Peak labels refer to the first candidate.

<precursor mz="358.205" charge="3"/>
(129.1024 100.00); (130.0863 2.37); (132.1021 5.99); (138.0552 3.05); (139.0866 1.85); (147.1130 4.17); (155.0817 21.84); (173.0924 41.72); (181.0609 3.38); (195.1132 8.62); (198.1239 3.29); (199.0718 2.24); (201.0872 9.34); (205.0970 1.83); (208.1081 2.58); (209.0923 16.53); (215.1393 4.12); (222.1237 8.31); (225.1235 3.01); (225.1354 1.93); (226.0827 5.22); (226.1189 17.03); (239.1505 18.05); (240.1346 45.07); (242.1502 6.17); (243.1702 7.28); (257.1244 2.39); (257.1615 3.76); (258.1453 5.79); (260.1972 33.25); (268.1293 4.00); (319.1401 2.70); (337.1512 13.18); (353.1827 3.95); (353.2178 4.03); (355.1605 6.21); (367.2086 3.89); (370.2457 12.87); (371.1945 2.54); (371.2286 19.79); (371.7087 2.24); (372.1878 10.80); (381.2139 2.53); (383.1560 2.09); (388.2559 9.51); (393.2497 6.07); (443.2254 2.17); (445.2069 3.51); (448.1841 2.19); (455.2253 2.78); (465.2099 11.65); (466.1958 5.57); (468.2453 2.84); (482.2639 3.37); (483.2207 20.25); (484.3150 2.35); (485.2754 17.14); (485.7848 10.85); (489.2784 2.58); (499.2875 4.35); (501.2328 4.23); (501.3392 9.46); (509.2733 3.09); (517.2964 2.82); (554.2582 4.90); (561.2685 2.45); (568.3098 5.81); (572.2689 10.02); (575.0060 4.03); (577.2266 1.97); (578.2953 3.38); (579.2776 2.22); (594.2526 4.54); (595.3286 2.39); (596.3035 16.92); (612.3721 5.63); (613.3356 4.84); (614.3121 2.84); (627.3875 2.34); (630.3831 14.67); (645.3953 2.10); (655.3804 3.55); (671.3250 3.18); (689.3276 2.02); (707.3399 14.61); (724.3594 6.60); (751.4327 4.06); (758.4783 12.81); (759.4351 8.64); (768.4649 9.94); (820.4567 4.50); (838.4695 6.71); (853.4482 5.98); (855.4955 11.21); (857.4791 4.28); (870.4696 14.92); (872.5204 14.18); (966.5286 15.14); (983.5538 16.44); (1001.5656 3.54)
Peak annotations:
m/z 132.1021: y1
m/z 173.0924: a2
m/z 201.0872: b2
m/z 243.1702: y2-NH3
m/z 260.1972: y2
m/z 353.1827: internal EIQ-H2O
m/z 370.2457: y3-H2O
m/z 371.1945: internal EIQ
m/z 371.2286: y3-NH3
m/z 372.1878: internal ENK
m/z 388.2559: y3
m/z 443.2254: b4
m/z 484.3150: y4-NH3
m/z 485.2754: internal NKEI
m/z 499.2875: internal KEIQ
m/z 501.2328: internal ENKE
m/z 501.3392: y4
m/z 554.2582: b5-H2O
m/z 572.2689: b5
m/z 612.3721: y5-H2O
m/z 630.3831: y5
m/z 758.4783: y6
m/z 855.4955: y7-NH3
m/z 872.5204: y7
m/z 983.5538: y8-H2O
m/z 1001.5656: y8
Sequence: AENKEIQKL, 0.99
Molecular formula: C46H81N13O16
Calculated monoisotopic mass: 1071.5924 Da
Matched intensity: 34%
Protein match: Anterior gradient protein 2 homolog (AGR2, O95994)
Residues: 92-100

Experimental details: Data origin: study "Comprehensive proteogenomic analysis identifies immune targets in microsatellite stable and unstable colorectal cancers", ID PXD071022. Material from Homo sapiens was analysed. Sample conditions: material: primary tumor tissue (large intestine); clinical group: colorectal adenocarcinoma; extract: HLA class I peptides (W6/32 immunoprecipitation). No enzymatic digestion preceded the measurement of these peptides. Which instrument? Orbitrap Ascend.